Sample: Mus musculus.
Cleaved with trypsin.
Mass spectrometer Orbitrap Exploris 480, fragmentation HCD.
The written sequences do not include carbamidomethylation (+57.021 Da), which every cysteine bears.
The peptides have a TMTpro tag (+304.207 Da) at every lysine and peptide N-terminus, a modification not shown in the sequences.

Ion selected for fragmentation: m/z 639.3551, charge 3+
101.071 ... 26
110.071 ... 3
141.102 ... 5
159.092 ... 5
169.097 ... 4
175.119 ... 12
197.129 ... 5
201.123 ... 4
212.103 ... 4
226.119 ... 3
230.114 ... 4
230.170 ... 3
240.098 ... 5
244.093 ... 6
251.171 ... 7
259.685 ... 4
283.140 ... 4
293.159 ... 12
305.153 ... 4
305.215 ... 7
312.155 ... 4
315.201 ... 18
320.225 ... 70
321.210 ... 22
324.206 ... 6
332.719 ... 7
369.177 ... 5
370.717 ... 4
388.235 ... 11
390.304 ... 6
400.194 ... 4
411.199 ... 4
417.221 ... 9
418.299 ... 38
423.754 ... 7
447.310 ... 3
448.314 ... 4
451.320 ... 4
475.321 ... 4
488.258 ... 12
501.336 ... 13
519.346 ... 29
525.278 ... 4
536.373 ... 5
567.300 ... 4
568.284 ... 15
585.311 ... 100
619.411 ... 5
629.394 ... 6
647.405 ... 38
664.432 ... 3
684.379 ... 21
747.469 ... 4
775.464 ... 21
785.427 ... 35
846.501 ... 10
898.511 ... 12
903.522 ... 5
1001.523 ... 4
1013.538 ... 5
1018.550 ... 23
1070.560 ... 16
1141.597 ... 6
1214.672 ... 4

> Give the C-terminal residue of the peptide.
It is arginine (R).

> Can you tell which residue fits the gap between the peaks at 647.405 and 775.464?
Observed 128.059, residue mass 128.059, matched to glutamine (Q).

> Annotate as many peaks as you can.
175.119: y1 +R | 417.221: y4 +GGQ | 488.258: y5 +A | 585.311: y6 +P | 293.159: y6²⁺ | 684.379: y7 +V | 785.427: y8 +T | 898.511: y9 +L | 1013.538: y10 +D | 1070.560: y11 +G | 1141.597: y12 +A | 418.299: b1 +L | 519.346: b2 +T | 647.405: b3 +Q | 775.464: b4 +Q | 846.501: b5 +A | 903.522: b6 +G | 1018.550: b7 +D | 400.194: y4-NH3 | 568.284: y6-NH3 | 501.336: b2-H2O | 629.394: b3-H2O | 1001.523: b7-NH3 | 1214.672: b9-H2O | 390.304: a1 | 619.411: a3 | 747.469: a4 | 141.102: int. PA-CO | 169.097: int. PA | 197.129: int. VP | 201.123: int. TV | 212.103: int. TQ-H2O | 226.119: int. PAG | 230.114: int. TQ | 244.093: int. AGD | 283.140: int. PAGG | 411.199: int. PAGGQ | 101.071: Q immonium | 305.215: tag ion

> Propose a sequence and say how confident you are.
LTQQAGDLTVPAGGQR
ID confidence: near certain
Lower-ranked matches: none close

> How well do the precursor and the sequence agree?
Against the calculated m/z of 639.3555, the error is -0.7 ppm.

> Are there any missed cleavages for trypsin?
No missed sites.